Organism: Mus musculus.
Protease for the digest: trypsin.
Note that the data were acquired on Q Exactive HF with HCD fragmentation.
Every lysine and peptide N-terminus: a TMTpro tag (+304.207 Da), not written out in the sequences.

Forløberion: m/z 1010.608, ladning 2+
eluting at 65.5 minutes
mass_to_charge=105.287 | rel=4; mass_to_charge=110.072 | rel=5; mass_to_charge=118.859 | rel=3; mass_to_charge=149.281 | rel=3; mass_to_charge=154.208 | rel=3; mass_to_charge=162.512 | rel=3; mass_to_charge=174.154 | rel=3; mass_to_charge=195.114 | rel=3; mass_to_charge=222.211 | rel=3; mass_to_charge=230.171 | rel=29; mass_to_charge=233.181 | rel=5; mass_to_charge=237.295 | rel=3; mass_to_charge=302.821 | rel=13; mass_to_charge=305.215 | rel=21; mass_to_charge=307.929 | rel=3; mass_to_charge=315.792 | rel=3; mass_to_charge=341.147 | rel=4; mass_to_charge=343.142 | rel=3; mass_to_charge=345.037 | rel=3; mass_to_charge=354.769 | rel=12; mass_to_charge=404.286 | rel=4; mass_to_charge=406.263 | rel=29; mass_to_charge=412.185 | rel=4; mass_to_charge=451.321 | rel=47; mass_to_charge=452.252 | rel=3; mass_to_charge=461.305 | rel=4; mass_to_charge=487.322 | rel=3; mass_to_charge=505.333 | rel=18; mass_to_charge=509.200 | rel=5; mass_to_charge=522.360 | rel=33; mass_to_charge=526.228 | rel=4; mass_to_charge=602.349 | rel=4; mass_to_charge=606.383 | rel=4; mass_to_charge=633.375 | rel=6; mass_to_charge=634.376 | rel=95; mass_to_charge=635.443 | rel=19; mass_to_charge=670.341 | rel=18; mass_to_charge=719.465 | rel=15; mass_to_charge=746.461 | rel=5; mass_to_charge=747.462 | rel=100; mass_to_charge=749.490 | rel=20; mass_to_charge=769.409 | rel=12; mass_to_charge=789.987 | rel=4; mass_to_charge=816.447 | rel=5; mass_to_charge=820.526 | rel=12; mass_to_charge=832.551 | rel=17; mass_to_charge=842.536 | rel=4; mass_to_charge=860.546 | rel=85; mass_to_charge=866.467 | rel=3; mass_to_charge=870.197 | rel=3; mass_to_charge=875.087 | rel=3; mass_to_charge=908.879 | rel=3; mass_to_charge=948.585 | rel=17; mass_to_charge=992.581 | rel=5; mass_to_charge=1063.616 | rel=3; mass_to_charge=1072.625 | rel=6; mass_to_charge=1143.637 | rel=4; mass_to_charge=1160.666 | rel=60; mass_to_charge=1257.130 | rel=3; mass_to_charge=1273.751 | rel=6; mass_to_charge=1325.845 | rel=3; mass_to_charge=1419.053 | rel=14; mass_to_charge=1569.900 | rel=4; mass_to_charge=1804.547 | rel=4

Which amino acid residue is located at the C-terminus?
Lysine, i.e. K.

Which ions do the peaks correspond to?
451.321 [y1 +K]; 522.360 [y2 +A]; 635.443 [y3 +L]; 749.490 [y4 +N]; 820.526 [y5 +A]; 948.585 [y7 +GA]; 1063.616 [y8 +D]; 1160.666 [y9 +P]; 1273.751 [y10 +L]; 406.263 [b1 +T]; 505.333 [b2 +V]; 634.376 [b3 +E]; 747.462 [b4 +L]; 860.546 [b5 +L]; 1072.625 [b7 +PD]; 1569.900 [b13]; 1143.637 [y9-NH3]; 487.322 [b2-H2O]; 842.536 [b5-H2O]; 606.383 [a3]; 719.465 [a4]; 832.551 [a5]; 341.147 [internal-PDGA]; 412.185 [internal-PDGAA]; 526.228 [internal-PDGAAN]; 305.215 [whole tag]

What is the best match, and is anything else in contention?
1. TVELLPDGAANLAK | 99%

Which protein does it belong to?
Coiled-coil domain-containing protein 22 (Ccdc22, Q9JIG7), residues 389 to 402.

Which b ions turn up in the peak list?
b1, b2, b3, b4, b5, b7 and b13.